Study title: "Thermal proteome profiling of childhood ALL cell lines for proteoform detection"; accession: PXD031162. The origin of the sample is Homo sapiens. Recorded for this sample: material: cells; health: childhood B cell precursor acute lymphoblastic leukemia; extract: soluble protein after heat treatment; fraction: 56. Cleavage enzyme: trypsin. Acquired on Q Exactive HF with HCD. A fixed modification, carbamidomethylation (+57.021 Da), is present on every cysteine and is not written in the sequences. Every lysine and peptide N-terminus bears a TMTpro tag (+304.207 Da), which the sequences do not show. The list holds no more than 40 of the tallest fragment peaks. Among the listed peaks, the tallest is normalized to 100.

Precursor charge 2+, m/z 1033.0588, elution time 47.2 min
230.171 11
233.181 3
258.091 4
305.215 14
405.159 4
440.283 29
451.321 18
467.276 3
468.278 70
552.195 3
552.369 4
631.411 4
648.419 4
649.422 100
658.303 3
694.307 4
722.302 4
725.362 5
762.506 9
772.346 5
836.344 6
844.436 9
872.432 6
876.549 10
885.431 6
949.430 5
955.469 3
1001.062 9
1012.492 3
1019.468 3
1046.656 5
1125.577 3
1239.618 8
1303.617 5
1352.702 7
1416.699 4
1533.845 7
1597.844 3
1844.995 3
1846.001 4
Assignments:
y1 451.321
y2 552.369
y3 649.422
y4 762.506
y5 876.549
y7 1046.656
y11 1597.844
b1 468.278
b3 725.362
b4 872.432
b5 1019.468
b8 1303.617
b9 1416.699
y3-H2O 631.411
y11-CH4SO 1533.845
b5-CH4SO 955.469
b6-CH4SO 1012.492
b7-CH4SO 1125.577
b8-CH4SO 1239.618
b9-CH4SO 1352.702
a1 440.283
a4 844.436
parent-CH4SO++ 1001.062
internal PC 258.091
internal PCF 405.159
internal PCFM[Oxidation] 552.195
internal PCFM[Oxidation]GI 722.302
whole tag 305.215
Hits:
  YPCFM[Oxidation]GINIPTK [0.99]
Chemical formula: C82[13C]14H151N17[15N]4O24S2
Monoisotopic mass: 2064.1033 Da
Cleavages seen: 9 of 11
Species: Homo sapiens